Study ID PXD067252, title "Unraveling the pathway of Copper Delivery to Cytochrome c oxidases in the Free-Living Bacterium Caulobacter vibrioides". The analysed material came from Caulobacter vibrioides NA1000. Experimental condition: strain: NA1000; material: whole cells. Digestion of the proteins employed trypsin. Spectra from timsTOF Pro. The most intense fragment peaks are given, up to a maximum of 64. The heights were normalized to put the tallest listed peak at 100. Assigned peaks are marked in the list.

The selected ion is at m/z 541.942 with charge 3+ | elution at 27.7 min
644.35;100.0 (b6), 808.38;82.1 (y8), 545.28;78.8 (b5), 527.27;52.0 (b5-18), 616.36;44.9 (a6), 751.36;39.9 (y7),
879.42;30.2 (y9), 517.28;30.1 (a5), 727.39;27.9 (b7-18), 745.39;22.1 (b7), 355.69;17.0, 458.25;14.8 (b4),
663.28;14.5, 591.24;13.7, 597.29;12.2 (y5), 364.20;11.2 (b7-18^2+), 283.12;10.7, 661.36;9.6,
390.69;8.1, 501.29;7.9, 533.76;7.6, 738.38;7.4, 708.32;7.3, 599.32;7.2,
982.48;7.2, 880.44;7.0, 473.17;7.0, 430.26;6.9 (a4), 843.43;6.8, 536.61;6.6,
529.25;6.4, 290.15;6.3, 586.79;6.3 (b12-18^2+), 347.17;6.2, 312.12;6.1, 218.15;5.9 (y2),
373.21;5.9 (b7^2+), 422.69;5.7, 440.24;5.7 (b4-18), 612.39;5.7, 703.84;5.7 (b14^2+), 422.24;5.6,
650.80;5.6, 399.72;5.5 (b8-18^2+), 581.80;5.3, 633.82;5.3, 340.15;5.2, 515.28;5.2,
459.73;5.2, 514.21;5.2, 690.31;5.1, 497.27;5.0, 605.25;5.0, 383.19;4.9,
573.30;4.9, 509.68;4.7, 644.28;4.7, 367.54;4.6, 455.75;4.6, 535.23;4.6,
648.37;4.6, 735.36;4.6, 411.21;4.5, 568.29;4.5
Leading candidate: RGPFSVTAGAT(-h2o)YTDAK
Match confidence: probable
PTMs: dehydration on T11
Molecular formula: C72H110N20O23
Share of listed intensity explained: 67%
Protein: TonB-dependent receptor (CCNA_03249, A0A0H3CBW4)
Residues: 704-719
Organism: Caulobacter vibrioides
Observed mass: 1622.804 Da